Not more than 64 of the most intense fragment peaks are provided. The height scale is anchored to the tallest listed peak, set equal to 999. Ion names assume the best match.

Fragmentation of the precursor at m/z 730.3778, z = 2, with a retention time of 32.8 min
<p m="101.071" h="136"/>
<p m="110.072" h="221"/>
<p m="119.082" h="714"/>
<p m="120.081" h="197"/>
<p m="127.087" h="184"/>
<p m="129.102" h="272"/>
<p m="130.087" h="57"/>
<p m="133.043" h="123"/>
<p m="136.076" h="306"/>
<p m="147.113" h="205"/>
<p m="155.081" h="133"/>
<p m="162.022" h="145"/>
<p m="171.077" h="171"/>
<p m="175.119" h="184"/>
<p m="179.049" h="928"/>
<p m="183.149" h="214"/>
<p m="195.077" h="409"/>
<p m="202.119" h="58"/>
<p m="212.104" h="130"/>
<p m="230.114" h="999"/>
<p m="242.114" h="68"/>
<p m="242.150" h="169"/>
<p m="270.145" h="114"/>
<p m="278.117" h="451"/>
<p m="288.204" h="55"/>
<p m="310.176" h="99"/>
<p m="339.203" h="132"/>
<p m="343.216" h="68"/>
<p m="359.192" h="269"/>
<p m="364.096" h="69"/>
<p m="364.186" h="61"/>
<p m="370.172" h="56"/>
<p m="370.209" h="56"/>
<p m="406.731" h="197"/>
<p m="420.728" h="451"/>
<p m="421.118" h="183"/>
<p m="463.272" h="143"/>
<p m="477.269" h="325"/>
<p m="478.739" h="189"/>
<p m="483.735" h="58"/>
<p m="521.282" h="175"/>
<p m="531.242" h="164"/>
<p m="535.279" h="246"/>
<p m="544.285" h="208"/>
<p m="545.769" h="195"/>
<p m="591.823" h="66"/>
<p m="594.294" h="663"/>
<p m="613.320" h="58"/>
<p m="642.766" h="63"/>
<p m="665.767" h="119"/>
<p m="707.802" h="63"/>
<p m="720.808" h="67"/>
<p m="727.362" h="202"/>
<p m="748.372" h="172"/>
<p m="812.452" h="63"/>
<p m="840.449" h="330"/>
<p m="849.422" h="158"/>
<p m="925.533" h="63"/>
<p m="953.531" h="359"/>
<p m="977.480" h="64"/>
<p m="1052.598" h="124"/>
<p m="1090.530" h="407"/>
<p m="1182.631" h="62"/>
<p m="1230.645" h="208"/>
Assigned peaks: {"Imm-Q": 101.07, "Imm-H": 110.07, "Imm-C(cam)": 133.04, "y1": 179.05, "a2": 202.12, "b2-H2O": 212.10, "b2": 230.11, "y2": 278.12, "int. QPL": 339.20, "b8²⁺": 478.74, "b9²⁺": 535.28, "b10²⁺": 591.82, "int. PLQHH": 613.32, "int. PLQHHN": 727.36, "b10": 1182.63, "y10": 1230.65}
Assignment: TQPLQHHNLLVC[+57.0215]
Reliability: 0.65
Runners-up: another sequence or form [0.35]

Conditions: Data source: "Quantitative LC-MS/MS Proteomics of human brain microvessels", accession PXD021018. The sample was sourced from Homo sapiens. The sample: material: brain microvessels; extract: tryptic peptides (FASP). Proteins were subjected to digestion with trypsin. Data were collected with HCD fragmentation on Q Exactive HF.